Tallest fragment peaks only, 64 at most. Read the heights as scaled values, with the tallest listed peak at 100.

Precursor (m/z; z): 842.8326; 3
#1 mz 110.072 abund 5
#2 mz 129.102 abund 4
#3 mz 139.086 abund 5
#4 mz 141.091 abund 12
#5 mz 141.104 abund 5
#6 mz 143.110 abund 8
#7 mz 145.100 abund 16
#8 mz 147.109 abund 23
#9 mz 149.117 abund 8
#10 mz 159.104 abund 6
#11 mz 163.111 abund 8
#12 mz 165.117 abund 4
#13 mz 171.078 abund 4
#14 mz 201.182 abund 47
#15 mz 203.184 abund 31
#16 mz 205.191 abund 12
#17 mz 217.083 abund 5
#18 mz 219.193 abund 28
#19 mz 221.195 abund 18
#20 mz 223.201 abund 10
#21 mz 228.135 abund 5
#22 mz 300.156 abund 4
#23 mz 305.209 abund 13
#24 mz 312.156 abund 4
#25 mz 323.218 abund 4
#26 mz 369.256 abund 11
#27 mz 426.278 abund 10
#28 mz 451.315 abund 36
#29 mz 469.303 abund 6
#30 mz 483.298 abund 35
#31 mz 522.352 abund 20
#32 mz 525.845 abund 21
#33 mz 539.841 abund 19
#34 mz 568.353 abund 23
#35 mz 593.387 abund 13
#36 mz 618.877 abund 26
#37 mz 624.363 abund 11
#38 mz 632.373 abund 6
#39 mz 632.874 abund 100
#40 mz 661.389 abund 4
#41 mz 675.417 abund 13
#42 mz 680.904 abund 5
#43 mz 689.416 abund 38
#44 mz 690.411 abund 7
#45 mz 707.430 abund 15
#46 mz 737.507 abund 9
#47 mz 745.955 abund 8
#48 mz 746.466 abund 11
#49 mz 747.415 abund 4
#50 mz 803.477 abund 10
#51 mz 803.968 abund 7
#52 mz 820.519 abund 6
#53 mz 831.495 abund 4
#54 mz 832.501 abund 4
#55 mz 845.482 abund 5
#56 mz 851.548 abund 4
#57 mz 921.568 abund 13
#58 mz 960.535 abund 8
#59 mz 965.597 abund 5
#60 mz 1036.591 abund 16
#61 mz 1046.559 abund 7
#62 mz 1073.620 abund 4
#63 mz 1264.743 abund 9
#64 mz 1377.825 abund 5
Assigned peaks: 451.32 [y1]; 522.35 [y2]; 593.39 [y3]; 707.43 [y4]; 820.52 [y5]; 921.57 [y6]; 1036.59 [y7]; 737.51 [b1]; 369.26 [b1^2+]; 851.55 [b2]; 426.28 [b2^2+]; 965.60 [b3]; 483.30 [b3^2+]; 539.84 [b4^2+]; 568.35 [b5^2+]; 1264.74 [b6]; 632.87 [b6^2+]; 1377.83 [b7]; 689.42 [b7^2+]; 745.96 [b8^2+]; 803.48 [b9^2+]; 690.41 [y4-NH3]; 624.36 [b6-NH3^2+]; 680.90 [b7-NH3^2+]; 845.48 [b10-NH3^2+]; 217.08 [N(deam)T internal]; 300.16 [LGE internal]; 305.21 [intact tag]
Leading candidate: (itraq8)-K(itraq8)NNLGELIN(deam)TLNAAK(itraq8) - 0.99
Formula: C90[13C]21H192N29[15N]3O33; Precursor error: -7.3 ppm; Measured neutral mass: 2525.476 Da

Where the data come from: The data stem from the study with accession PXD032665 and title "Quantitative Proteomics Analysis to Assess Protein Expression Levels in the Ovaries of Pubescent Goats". The sample under study is from Capra hircus. The study compares ovarian protein abundance between prepubertal and pubertal goats of an indigenous breed to find proteins linked to puberty onset. Left ovaries from three prepubertal and three pubertal goats were labelled with iTRAQ, pooled and analysed together by LC-MS/MS. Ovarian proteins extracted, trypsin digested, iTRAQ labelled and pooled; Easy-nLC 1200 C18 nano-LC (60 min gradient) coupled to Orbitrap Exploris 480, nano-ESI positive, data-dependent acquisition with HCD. The sample: strain: Anhui white goat; material: ovary; itraq mix: prepubertal and pubertal ovaries. Digestion was done with trypsin.